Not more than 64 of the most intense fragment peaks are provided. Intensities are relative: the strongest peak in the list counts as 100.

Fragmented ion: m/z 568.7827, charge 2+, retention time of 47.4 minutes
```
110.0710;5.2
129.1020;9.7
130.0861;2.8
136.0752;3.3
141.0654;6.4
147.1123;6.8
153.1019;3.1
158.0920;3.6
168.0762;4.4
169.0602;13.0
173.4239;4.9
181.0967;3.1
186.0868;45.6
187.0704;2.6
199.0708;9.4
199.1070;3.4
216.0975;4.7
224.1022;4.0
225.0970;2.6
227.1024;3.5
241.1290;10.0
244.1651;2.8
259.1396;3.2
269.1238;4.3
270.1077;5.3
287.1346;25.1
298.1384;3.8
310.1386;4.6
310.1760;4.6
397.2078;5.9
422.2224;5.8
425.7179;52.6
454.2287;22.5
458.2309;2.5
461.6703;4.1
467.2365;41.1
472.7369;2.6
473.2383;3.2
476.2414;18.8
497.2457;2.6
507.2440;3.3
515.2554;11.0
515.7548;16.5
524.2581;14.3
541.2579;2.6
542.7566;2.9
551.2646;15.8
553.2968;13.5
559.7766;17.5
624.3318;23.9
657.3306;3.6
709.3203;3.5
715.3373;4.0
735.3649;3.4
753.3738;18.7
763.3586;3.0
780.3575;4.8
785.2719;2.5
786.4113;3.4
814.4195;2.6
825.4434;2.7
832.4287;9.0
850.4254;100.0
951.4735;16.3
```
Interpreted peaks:
147.1123,y1 +K
310.1760,y2 +Y
397.2078,y3 +S
454.2287,y4 +G
553.2968,y5 +V
624.3318,y6 +A
753.3738,y7 +E
850.4254,y8 +P
425.7179,y8++
951.4735,y9 +T
476.2414,y9++
186.0868,b2 +AN
287.1346,b3 +T
129.1020,y1-H2O
130.0861,y1-NH3
735.3649,y7-H2O
467.2365,y9-H2O++
524.2581,y10-H2O++
168.0762,b2-H2O
169.0602,b2-NH3
269.1238,b3-H2O
270.1077,b3-NH3
158.0920,a2
259.1396,a3
559.7766,precursor-H2O++
181.0967,int TP-H2O
199.1070,int TP
216.0975,int NT
227.1024,int PE
298.1384,int PEA
541.2579,int PEAVGS
136.0752,Imm-Y
Top candidate: ANTPEAVGSYK (99%)
Modifications: none
Elemental formula: C49H77N13O18
Monoisotopic mass: 1135.5510 Da
Precursor error: -0.1 ppm
Intensity explained: 75%
Bonds covered: 9 of 10
From protein: Phosphoglucomutase (ABID13_002388, A0A3E2VC02)
Organism: Enterocloster citroniae
Order not fixed by the main ion series: A1-N2

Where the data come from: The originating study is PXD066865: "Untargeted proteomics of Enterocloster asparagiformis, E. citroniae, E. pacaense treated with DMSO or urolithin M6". The sample: material: cell lysate; treatment: vehicle (DMSO); time: 4 h. The sample was digested using trypsin. The peptides were measured on Orbitrap Fusion.